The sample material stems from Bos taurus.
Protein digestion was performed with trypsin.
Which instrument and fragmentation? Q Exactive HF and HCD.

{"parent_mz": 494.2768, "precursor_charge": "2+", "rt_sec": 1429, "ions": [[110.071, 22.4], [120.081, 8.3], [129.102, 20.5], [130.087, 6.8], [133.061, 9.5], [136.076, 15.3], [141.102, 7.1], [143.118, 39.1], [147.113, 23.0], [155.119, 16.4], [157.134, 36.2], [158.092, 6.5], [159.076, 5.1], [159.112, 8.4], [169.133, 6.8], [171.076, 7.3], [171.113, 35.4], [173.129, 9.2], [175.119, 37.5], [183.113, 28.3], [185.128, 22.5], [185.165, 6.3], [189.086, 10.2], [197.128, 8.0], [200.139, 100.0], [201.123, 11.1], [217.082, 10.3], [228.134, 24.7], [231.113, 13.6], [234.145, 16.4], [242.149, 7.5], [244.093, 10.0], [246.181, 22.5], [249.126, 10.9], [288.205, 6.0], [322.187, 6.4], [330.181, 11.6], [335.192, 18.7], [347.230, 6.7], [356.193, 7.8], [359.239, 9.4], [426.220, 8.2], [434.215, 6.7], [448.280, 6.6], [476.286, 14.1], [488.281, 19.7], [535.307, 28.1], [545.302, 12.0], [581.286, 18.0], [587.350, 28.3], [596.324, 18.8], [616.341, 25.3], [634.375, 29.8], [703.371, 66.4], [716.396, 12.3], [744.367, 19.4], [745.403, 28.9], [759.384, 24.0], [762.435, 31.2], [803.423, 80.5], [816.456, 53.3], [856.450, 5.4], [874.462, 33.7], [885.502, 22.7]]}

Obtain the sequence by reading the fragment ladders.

The neutral mass calculated from the precursor m/z 494.2768 and charge 2+ is 986.539 Da.

y fragments, read from the C-terminus, starting with one water and one proton (19.018):
y1 175.119: +156.101 = R
y2 288.205: +113.086 = L/I
y3 359.239: +71.034 = A
y4 488.281: +129.042 = E
y5 587.350: +99.069 = V
y6 716.396: +129.046 = E
y7 803.423: +87.027 = S
y8 874.462: +71.039 = A
Gap between the last y ion and the whole peptide (MH+): 113.08 = L/I

Record: peptide LASEVEALR, matched; mass 986.540 Da, calculated. Telling L from I takes more than these masses.

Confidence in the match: 0.99
Fragment annotation: {"y7": 803.42, "y1": 175.12, "a2": 157.13, "y8": 874.46, "y5": 587.35, "b2": 185.13, "y4": 488.28, "y6": 716.40, "y3": 359.24, "y1-NH3": 158.09, "y2": 288.21, "y8-H2O": 856.45}